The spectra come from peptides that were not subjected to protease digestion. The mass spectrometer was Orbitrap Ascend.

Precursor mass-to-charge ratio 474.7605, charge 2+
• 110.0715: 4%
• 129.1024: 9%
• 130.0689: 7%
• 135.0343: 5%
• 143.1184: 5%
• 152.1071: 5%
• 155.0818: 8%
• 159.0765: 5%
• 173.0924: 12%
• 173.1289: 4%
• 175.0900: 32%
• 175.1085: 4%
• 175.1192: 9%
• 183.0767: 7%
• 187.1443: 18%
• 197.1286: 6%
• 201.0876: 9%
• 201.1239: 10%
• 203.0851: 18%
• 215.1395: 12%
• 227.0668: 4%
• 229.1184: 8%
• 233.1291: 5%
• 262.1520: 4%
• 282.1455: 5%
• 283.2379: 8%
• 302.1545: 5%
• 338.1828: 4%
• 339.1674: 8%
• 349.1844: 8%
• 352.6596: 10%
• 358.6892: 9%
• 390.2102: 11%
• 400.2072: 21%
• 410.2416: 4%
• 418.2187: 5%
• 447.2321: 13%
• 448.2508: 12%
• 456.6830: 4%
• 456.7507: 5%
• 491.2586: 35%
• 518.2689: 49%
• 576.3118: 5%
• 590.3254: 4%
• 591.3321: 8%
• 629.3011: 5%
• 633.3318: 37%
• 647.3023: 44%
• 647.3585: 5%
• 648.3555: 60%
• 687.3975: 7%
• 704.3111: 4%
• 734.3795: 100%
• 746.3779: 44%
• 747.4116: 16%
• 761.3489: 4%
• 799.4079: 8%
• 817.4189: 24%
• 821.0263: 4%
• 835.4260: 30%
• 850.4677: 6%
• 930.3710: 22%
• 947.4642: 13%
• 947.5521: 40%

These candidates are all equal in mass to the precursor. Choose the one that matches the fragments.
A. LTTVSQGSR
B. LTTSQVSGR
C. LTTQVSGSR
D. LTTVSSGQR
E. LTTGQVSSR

Answer E: LTTGQVSSR.

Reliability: 99%
Peak assignments:
y1: 175.12
a2: 187.14
b2-18: 197.13
b2: 215.14
y2: 262.15
y3: 349.18
y7-18^2: 358.69
y8^2: 418.22
y4: 448.25
y5: 576.31
y6: 633.33
y7: 734.38
y8-18: 817.42
y8: 835.43
Likely interfering peptide: MAVEAGQSR, charge 2, m/z 474.73; its peaks: b2 203.09, b3 302.15, y3 390.21, y4 447.23, y5 518.27, y7 746.38